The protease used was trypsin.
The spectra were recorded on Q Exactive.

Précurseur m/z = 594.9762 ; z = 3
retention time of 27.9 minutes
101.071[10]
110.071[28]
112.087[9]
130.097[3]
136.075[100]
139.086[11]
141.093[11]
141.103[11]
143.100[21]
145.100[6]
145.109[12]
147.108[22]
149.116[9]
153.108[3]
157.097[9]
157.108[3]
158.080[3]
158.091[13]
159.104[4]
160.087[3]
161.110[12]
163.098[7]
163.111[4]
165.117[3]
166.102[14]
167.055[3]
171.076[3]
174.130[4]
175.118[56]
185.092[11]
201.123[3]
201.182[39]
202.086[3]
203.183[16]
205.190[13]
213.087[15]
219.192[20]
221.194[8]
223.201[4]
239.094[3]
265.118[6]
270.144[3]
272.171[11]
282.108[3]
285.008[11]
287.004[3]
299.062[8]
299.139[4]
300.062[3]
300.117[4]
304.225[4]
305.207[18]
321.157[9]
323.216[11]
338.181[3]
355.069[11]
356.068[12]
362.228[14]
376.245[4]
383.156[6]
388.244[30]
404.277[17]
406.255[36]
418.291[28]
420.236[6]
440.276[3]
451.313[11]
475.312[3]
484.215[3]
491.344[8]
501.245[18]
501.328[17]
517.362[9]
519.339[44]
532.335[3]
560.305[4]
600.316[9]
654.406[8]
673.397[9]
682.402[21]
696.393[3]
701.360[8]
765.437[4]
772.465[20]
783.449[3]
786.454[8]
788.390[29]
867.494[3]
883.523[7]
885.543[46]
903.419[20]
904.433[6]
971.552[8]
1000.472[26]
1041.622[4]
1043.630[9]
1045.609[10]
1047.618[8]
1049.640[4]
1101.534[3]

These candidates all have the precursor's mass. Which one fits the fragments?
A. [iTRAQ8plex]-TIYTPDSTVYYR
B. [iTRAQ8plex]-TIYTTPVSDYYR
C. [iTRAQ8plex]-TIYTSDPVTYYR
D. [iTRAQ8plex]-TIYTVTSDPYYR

Choice A ([iTRAQ8plex]-TIYTPDSTVYYR). b and y ions matched in the spectrum: 12 for A, 9 for B, 10 for C and 9 for D.

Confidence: 99%
Peak identities: 175.118 y1; 338.181 y2; 501.245 y3; 600.316 y4; 701.360 y5; 788.390 y6; 903.419 y7; 1000.472 y8; 406.255 b1; 519.339 b2; 682.402 b3; 783.449 b4; 157.108 y1-H2O; 158.091 y1-NH3; 321.157 y2-NH3; 484.215 y3-NH3; 501.328 b2-H2O; 765.437 b4-H2O; 491.344 a2; 654.406 a3; 282.108 int PDS-H2O; 300.117 int PDS; 112.087 imm(R-NH3); 136.075 imm(Y)